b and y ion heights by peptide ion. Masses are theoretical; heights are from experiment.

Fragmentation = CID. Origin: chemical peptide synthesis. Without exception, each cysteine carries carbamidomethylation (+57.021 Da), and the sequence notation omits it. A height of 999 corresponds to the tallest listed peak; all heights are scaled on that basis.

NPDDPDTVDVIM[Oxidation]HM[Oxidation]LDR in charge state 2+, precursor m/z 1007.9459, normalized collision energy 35
403.230 25 y3
442.157 114 b4
539.210 13 b5
550.265 38 y4
581.273 13 y9++
654.237 63 b6
681.331 89 y11++
687.324 76 y5
738.845 51 y12++
755.284 455 b7
787.371 999 y13++
834.360 126 y6
844.885 531 y14++
854.353 76 b8
902.398 582 y15++
920.890 25 b16++
947.444 152 y7
950.924 89 y16++
969.380 101 b9
1046.512 126 y8
1068.448 38 b10
1161.539 190 y9
1181.532 38 b11
1260.608 63 y10
1328.568 25 b12
1361.655 89 y11
1465.626 25 b13
1476.682 13 y12
1573.735 240 y13
1612.662 13 b14
1688.762 25 y14
1840.773 51 b16

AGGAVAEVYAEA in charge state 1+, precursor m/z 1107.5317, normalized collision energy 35
427.230 10 b6
556.273 90 b7
655.341 200 b8
681.309 20 y6
752.346 10 y7
818.404 340 b9
889.441 480 b10
1018.484 999 b11
1036.495 20 y11

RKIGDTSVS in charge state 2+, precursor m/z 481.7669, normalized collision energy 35
205.118 50 y2
285.203 60 b2
336.195 90 b6++
379.711 150 b7++
393.198 70 y4
398.287 290 b3
403.716 40 y8++
429.246 999 b8++
455.309 30 b4
570.336 320 b5
671.383 90 b6
678.330 20 y7
758.416 100 b7
857.484 30 b8

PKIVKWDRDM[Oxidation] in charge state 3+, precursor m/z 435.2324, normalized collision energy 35
166.053 30 y1
226.155 140 b2
283.705 90 b5++
339.239 60 b3
369.647 100 y5++
376.745 70 b6++
437.181 20 y3
438.307 60 b4
483.229 120 y7++
512.309 10 b8++
539.771 999 y8++
552.208 140 y4
566.402 60 b5
569.822 70 b9++
603.819 549 y9++
738.288 220 y5
866.383 40 y6
867.509 20 b7

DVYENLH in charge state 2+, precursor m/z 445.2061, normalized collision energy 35
215.103 310 b2
338.158 130 y5++
378.166 60 b3
383.204 50 y3
387.693 20 y6++
507.209 20 b4
512.246 130 y4
675.310 999 y5

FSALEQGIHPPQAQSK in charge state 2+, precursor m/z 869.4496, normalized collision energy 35
419.229 10 b4
433.241 20 y4
548.271 20 b5
595.817 20 y11++
658.352 70 y6
660.339 30 y12++
676.330 20 b6
716.881 40 y13++
733.352 20 b7
752.399 90 y14++
755.405 999 y7
795.915 20 y15++
796.397 40 b15++
846.436 60 b8
892.464 220 y8
983.495 589 b9
1005.548 30 y9
1062.569 130 y10
1080.547 30 b10
1190.628 30 y11
1305.659 30 b12
1319.670 50 y12
1376.696 40 b13
1504.754 50 b14

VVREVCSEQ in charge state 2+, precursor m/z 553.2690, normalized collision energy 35
199.144 40 b2
242.648 10 b4++
276.119 60 y2
355.245 230 b3
363.151 190 y3
372.197 20 b6++
415.713 30 b7++
454.201 40 y7++
480.234 210 b8++
484.288 80 b4
503.735 80 y8++
523.182 549 y4
583.356 609 b5
622.250 60 y5
743.387 579 b6
751.293 120 y6
830.419 220 b7
907.394 190 y7
959.461 999 b8

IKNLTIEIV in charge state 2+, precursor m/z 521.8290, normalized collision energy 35
231.170 222 y2
242.186 99 b2
342.226 173 b6++
356.229 111 b3
360.213 345 y3
406.747 197 b7++
463.289 999 b8++
465.287 74 y8++
469.313 395 b4
473.297 234 y4
570.361 247 b5
574.345 210 y5
683.445 900 b6
687.429 25 y6
801.472 160 y7
812.488 654 b7
925.572 481 b8
929.567 37 y8

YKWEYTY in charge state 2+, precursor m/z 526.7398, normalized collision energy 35
182.081 791 y1
283.129 291 y2
292.166 250 b2
385.679 42 b5++
436.203 812 b6++
445.208 125 y6++
446.192 333 y3
478.245 42 b3
575.235 42 y4
607.287 312 b4
761.314 333 y5
770.351 354 b5
871.398 999 b6
889.409 62 y6